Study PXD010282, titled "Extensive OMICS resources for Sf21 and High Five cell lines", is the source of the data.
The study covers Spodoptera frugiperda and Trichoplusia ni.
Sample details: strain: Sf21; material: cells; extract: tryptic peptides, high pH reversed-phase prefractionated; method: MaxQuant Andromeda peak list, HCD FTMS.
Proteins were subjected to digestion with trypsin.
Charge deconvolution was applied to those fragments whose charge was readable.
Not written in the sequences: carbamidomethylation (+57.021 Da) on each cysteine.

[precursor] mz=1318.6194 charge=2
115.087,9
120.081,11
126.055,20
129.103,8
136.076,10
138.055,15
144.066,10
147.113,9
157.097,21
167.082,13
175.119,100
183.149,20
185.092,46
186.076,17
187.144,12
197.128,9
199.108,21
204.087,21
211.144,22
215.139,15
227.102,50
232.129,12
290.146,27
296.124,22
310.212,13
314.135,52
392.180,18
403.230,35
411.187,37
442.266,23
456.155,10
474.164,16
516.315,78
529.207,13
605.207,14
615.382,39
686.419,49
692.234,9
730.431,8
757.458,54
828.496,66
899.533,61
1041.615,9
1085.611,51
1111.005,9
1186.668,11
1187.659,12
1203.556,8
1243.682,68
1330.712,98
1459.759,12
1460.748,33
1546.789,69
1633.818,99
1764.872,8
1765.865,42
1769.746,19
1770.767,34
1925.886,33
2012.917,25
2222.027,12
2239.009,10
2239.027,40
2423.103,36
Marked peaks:
m/z 175.119: y1+
m/z 290.146: y2+
m/z 403.230: y3+
m/z 516.315: y4+
m/z 615.382: y5+
m/z 686.419: y6+
m/z 757.458: y7+
m/z 828.496: y8+
m/z 899.533: y9+
m/z 1085.611: y10+
m/z 1186.668: y11+
m/z 1243.682: y12+
m/z 1330.712: y13+
m/z 1459.759: y14+
m/z 1546.789: y15+
m/z 1633.818: y16+
m/z 1764.872: y17+
m/z 215.139: b2+
m/z 1111.005: y21-NH3++
m/z 197.128: b2-H2O+
m/z 187.144: a2+
m/z 157.097: internal PS-CO
m/z 167.082: internal PS-H2O
m/z 185.092: internal PS
m/z 199.108: internal TP
m/z 227.102: internal PE
m/z 296.124: internal SPE-H2O
m/z 314.135: internal SPE
m/z 411.187: internal PSPE
m/z 474.164: internal PESC
m/z 605.207: internal PESCM
m/z 692.234: internal PESCMS
Leading candidate: LTPSPESCMSSESGTWAAAAVLLDR
Probability: 0.99
Close rivals: none
Modified residues: only the fixed ones
Chemical formula: C111H178N30O40S2
Monoisotopic mass: 2635.2258 Da
Matched intensity: 69%
Bonds covered: 18 of 24
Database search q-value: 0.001
Taxon: Spodoptera frugiperda
Order not fixed by the main ion series: L1-T2, P3-C8